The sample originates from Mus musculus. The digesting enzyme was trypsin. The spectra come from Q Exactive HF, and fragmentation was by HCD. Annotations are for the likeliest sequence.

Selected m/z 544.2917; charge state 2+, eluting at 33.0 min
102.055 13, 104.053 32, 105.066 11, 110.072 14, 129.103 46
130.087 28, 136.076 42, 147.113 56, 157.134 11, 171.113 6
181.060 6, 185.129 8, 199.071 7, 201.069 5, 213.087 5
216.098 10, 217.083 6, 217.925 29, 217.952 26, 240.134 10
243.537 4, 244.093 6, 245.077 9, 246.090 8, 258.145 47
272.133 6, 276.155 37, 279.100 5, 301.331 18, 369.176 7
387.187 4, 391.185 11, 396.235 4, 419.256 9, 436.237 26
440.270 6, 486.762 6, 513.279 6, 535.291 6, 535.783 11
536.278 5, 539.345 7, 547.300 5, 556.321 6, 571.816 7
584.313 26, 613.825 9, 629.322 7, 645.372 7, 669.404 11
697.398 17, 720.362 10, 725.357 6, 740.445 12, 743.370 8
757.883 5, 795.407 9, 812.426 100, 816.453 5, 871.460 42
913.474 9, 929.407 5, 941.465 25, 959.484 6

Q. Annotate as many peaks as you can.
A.
mz,ion
812.426,b8
147.113,y1
258.145,y2-H2O
129.103,y1-H2O
276.155,y2
130.087,y1-NH3
584.313,b6
941.465,b9
697.398,b7
102.055,imm. E
391.185,y3
535.783,parent-NH3++
157.134,internal-LA-CO
669.404,a7
913.474,y9-H2O
245.077,internal-DE
795.407,b8-NH3
185.129,internal-LA
513.279,b5
535.291,parent-H2O++
217.083,internal-DE-CO
272.133,b2
556.321,a6
816.453,y8

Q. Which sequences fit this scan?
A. RDLAGALDEK
Certainty: near certain, 99%
Competing matches: n/a

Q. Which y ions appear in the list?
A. y1, y2, y3 and y8.